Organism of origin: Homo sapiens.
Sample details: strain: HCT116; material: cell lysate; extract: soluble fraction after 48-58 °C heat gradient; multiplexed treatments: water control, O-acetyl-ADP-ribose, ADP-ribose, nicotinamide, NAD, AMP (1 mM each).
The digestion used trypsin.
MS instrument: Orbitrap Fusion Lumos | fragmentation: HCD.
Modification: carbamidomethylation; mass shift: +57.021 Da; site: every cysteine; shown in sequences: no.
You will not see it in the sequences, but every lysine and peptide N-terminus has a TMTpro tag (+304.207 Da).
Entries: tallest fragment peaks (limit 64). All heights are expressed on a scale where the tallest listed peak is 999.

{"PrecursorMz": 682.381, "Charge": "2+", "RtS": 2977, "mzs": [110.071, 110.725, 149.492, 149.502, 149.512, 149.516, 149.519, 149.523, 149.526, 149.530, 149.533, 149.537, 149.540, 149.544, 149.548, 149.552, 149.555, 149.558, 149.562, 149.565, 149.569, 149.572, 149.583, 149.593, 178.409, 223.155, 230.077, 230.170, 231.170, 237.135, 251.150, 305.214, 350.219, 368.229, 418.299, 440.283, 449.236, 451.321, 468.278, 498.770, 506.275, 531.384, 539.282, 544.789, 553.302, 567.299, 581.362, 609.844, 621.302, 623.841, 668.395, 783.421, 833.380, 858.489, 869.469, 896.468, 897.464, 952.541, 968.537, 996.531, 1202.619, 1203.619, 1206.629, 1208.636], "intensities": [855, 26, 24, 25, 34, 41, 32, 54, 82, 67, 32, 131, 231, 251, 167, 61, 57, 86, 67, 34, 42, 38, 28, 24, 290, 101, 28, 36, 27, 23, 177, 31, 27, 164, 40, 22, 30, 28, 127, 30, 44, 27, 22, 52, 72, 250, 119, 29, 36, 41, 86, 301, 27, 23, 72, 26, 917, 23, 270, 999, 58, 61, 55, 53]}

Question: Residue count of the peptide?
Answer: 9 residues long.

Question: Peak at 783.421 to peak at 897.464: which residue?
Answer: A residue mass of 114.043, that of asparagine (N), matches the observed gap of 114.043.

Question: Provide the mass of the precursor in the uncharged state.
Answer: 1362.747 Da = 2 × (m/z − 1.00728).

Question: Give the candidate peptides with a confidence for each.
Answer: YLSDNVHLV (very high)

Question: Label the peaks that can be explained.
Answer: 110.07 immonium H; 223.16 internal-HL-CO; 230.08 internal-DN; 231.17 y2+; 237.14 internal-VH; 251.15 internal-HL; 305.21 intact tag; 350.22 y3-H2O+; 368.23 y3+; 440.28 a1+; 468.28 b1+; 567.30 b7++; 581.36 b2+; 623.84 b8++; 668.40 b3+; 783.42 b4+; 869.47 a5+; 897.46 b5+; 968.54 a6+; 996.53 b6+

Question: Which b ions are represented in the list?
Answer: b1, b2, b3, b4, b5, b6, b7 and b8.

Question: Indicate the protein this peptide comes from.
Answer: Hsp90 co-chaperone Cdc37 (CDC37, Q16543), residues 174 to 182.

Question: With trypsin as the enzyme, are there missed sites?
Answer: The peptide contains none.

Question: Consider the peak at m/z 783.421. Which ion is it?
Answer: Ion: b4+. m/z: 783.421. Corresponds to the first 4 residues (YLSD), charge 1+.